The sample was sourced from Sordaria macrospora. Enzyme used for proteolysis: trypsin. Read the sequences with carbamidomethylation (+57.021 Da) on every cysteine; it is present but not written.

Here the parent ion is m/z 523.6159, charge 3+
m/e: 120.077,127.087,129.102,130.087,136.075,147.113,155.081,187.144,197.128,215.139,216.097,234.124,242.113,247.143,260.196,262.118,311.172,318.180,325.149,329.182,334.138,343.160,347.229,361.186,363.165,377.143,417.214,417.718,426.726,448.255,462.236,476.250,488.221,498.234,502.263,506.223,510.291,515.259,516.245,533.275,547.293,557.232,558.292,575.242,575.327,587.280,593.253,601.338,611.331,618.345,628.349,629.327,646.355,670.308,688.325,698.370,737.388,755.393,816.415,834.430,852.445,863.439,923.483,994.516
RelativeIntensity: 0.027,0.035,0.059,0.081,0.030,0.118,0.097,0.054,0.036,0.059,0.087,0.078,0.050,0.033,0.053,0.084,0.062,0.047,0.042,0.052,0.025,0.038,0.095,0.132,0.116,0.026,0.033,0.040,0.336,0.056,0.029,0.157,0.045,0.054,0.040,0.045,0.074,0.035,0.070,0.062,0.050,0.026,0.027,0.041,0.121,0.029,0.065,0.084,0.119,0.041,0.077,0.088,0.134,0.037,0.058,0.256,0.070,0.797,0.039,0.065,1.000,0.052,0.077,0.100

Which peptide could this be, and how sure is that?
LTNFVAAPGSTYSIK (99%)

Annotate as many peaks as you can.
int. PG-CO: 127.087
y1-H2O: 129.102
y1-NH3: 130.087
imm. Y: 136.075
y1: 147.113
int. PG: 155.081
a2: 187.144
b2-H2O: 197.128
b2: 215.139
int. TN: 216.097
int. NF-CO: 234.124
int. PGS: 242.113
int. FV: 247.143
y2: 260.196
int. NF: 262.118
b3-H2O: 311.172
int. FVA: 318.180
b3: 329.182
int. PGST: 343.160
y3: 347.229
int. NFV: 361.186
int. TNF: 363.165
y8-H2O++: 417.718
y8++: 426.726
a4: 448.255
int. TNFV: 462.236
b4: 476.250
int. PGSTY: 506.223
y4: 510.291
y11++: 547.293
b5-NH3: 558.292
int. PGSTYS: 593.253
b6-H2O: 628.349
b6-NH3: 629.327
b6: 646.355
y6: 698.370
y7-H2O: 737.388
y7: 755.393
y8-H2O: 834.430
y8: 852.445
y9: 923.483
y10: 994.516

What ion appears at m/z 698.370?
Identity of m/z 698.370: y6 - the last 6 residues (STYSIK), charge 1+.

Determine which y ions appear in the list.
y1, y2, y3, y4, y6, y7, y8, y9, y10 and y11.